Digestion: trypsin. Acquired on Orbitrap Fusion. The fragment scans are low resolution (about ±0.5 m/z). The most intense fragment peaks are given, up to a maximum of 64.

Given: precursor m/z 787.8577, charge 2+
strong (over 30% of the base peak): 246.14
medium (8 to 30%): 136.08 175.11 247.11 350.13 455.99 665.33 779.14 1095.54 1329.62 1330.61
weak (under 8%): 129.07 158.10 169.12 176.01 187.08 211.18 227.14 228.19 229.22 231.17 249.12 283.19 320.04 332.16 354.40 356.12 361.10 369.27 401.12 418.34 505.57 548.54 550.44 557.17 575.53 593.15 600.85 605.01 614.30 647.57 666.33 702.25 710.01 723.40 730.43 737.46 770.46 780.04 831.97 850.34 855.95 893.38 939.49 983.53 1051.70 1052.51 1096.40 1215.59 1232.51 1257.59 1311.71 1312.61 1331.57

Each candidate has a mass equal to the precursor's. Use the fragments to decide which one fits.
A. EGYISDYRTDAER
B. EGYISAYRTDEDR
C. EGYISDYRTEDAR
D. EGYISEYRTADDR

Answer: C
In terms of matched b and y ions, the counts are 9 for A, 6 for B, 11 for C and 6 for D.

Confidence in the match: 99%
What each peak is: 136.08 -> immonium Y; 158.10 -> y1-NH3; 169.12 -> b2-H2O; 175.11 -> y1; 187.08 -> b2; 228.19 -> y2-H2O; 229.22 -> y2-NH3; 246.14 -> y2; 332.16 -> b3-H2O; 350.13 -> b3; 361.10 -> y3; 455.99 -> y7²⁺; 665.33 -> b6; 666.33 -> b6+i; 723.40 -> y12²⁺; 730.43 -> y6-NH3; 779.14 -> precursor-H2O²⁺; 893.38 -> y7-NH3; 1095.54 -> y9-NH3; 1096.40 -> y9-NH3+i; 1312.61 -> b11-NH3; 1329.62 -> b11